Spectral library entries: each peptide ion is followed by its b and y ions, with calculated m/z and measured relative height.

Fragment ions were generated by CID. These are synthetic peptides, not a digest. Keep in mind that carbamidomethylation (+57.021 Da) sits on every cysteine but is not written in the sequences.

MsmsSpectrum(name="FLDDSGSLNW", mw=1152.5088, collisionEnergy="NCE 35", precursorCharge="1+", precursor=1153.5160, ions={
    376.187: (50, "b3"),
    491.214: (110, "b4"),
    576.278: (60, "y5"),
    578.246: (90, "b5"),
    635.267: (100, "b6"),
    663.310: (180, "y6"),
    722.299: (280, "b7"),
    778.337: (70, "y7"),
    835.383: (769, "b8"),
    893.364: (100, "y8"),
    949.426: (999, "b9"),
    1006.448: (20, "y9")
})

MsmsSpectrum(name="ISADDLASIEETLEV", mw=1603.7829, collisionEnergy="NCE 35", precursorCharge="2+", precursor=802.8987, ions={
    387.187: (38, "b4"),
    461.261: (19, "y4"),
    502.214: (38, "b5"),
    590.303: (58, "y5"),
    615.298: (115, "b6"),
    686.336: (999, "b7"),
    719.346: (288, "y6"),
    773.368: (96, "b8"),
    832.430: (58, "y7"),
    886.452: (346, "b9"),
    919.462: (154, "y8"),
    990.499: (58, "y9"),
    1015.494: (77, "b10"),
    1144.537: (58, "b11"),
    1245.584: (38, "b12"),
    1358.669: (58, "b13")
})

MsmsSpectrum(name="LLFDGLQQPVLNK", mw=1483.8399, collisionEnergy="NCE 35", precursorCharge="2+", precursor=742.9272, ions={
    227.175: (45, "b2"),
    261.156: (67, "y2"),
    374.240: (146, "y3"),
    473.308: (22, "y4"),
    489.271: (56, "b4"),
    546.292: (34, "b5"),
    556.309: (56, "y10^2"),
    570.361: (505, "y5"),
    629.843: (999, "y11^2"),
    659.376: (79, "b6"),
    686.385: (101, "y12^2"),
    698.420: (146, "y6"),
    787.435: (101, "b7"),
    826.478: (191, "y7"),
    915.493: (225, "b8"),
    939.562: (101, "y8"),
    996.584: (135, "y9"),
    1111.611: (460, "y10"),
    1224.699: (112, "b11"),
    1258.679: (135, "y11"),
    1338.742: (45, "b12")
})

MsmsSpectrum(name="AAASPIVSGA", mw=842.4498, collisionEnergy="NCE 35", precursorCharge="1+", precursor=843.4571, ions={
    301.151: (20, "b4"),
    333.177: (30, "y4"),
    398.203: (30, "b5"),
    511.287: (350, "b6"),
    543.314: (729, "y6"),
    610.356: (999, "b7"),
    630.346: (240, "y7"),
    697.388: (539, "b8"),
    701.383: (120, "y8"),
    754.409: (320, "b9"),
    772.420: (20, "y9")
})

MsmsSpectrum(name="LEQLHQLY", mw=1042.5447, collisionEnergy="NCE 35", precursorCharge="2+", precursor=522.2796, ions={
    182.081: (360, "y1"),
    243.134: (190, "b2"),
    295.165: (50, "y2"),
    311.171: (10, "b5^2"),
    371.193: (90, "b3"),
    375.201: (60, "b6^2"),
    401.216: (50, "y6^2"),
    423.224: (200, "y3"),
    431.743: (709, "b7^2"),
    465.738: (50, "y7^2"),
    484.277: (60, "b4"),
    560.283: (140, "y4"),
    621.336: (80, "b5"),
    673.367: (120, "y5"),
    749.394: (140, "b6"),
    801.425: (400, "y6"),
    862.478: (999, "b7"),
    930.468: (30, "y7")
})

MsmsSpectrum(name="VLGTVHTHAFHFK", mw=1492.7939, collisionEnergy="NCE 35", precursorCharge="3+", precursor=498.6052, ions={
    213.160: (70, "b2"),
    562.293: (10, "y9^2"),
    612.817: (20, "y10^2"),
    641.328: (999, "y11^2"),
    697.870: (130, "y12^2")
})